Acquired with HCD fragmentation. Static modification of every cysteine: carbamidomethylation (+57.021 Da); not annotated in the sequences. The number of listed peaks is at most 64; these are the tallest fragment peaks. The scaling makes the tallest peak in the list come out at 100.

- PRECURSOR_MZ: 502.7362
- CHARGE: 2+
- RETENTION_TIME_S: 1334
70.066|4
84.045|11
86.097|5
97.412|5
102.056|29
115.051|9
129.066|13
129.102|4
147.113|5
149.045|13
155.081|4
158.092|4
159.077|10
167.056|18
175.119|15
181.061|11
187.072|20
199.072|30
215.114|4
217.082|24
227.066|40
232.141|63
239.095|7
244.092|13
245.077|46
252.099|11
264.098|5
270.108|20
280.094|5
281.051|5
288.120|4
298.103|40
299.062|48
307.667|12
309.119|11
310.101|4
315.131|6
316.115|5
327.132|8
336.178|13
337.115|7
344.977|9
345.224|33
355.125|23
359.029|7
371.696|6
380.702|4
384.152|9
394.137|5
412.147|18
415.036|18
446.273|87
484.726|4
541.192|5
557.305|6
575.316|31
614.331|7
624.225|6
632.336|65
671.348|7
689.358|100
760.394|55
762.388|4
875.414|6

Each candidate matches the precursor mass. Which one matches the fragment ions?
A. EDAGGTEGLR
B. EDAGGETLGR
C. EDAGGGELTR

B (EDAGGETLGR).

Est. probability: 99%
Fragment assignments: immonium E-H2O at 84.045, immonium L/I at 86.097, a1 at 102.056, int(GG) at 115.051, int(AG) at 129.066, y1-NH3 at 158.092, int(DA-CO) at 159.077, y1 at 175.119, int(DA) at 187.072, y2-NH3 at 215.114, a2 at 217.082, b2-H2O at 227.066, y2 at 232.141, int(DAG) at 244.092, b2 at 245.077, a3 at 288.120, b3-H2O at 298.103, y6-H2O 2+ at 307.667, int(AGGE) at 315.131, b3 at 316.115, y7-H2O 2+ at 336.178, y3 at 345.224, b4-H2O at 355.125, y8-H2O 2+ at 371.696, y8 2+ at 380.702, b5-H2O at 412.147, y4 at 446.273, b6-H2O at 541.192, y5-H2O at 557.305, y5 at 575.316, y6-H2O at 614.331, y6 at 632.336, y7-H2O at 671.348, y7 at 689.358, y8 at 760.394, y9 at 875.414